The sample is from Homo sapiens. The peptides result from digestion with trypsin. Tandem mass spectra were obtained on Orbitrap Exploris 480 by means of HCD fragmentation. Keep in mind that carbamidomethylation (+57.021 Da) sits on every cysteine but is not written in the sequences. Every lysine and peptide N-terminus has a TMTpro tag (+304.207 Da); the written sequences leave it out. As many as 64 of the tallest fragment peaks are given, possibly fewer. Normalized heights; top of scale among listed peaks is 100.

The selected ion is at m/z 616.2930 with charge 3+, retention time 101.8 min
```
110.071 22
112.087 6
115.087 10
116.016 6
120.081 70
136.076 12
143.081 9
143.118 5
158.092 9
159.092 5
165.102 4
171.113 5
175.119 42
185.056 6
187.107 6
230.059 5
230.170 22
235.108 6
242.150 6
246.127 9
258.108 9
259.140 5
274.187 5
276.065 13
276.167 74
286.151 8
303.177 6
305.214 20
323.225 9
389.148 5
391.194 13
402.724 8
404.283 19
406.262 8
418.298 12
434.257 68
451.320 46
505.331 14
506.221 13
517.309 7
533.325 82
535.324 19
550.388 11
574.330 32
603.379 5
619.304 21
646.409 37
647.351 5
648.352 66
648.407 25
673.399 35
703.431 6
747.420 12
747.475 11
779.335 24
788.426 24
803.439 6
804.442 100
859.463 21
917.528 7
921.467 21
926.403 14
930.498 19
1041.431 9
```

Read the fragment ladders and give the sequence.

The uncharged mass of the precursor at m/z 616.2930 (3+) is 1845.857 Da.

Beginning at water plus a proton (19.018), read the y ions from the C-terminus:
y1 175.119: +156.101 = R
y2 276.167: +101.048 = T
y3 391.194: +115.027 = D
y4 506.221: +115.027 = D
y5 619.304: +113.083 = L/I
y6 779.335: +160.031 = C(+57.02)
y7 926.403: +147.068 = F
y8 1041.431: +115.028 = D
Spacing between the final y ion and MH+: 805.43 = a gap that this step does not resolve

The b ladder begins at 1.007 (a proton) and is read from the N-terminus:
b1 434.257: +433.250 = E with the terminal +304.21
b2 533.325: +99.068 = V
b3 646.409: +113.084 = L/I
b5 921.467: +275.058 = a gap that may be C(+57.02) + D (this step gives no order)

The complement of y 1041.431 lies 160.03 from b 646.409: C(+57.02)

Match: EVLCDFCLDDTR, calculated mass 1845.856 Da. The masses do not tell L from I, so that choice is not read from the ladders.

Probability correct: 99%
Ions assigned: 112.087 is immonium R-NH3; 120.081 is immonium F; 158.092 is y1-NH3+; 175.119 is y1+; 259.140 is y2-NH3+; 276.065 is CD internal; 276.167 is y2+; 305.214 is whole tag; 389.148 is LCD internal; 391.194 is y3+; 406.262 is a1+; 434.257 is b1+; 505.331 is a2+; 506.221 is y4+; 533.325 is b2+; 619.304 is y5+; 646.409 is b3+; 779.335 is y6+; 788.426 is b4-H2O+; 921.467 is b5+; 926.403 is y7+; 1041.431 is y8+
Likely also present: EVDVGLAADVGTLQR, 3+, precursor 616.34. Ions: 303.177 is y2+; 517.309 is y4+; 574.330 is y5+; 648.352 is b3+; 673.399 is y6+; 747.420 is b4+; 804.442 is b5+; 859.463 is y8+; 917.528 is b6+; 930.498 is y9+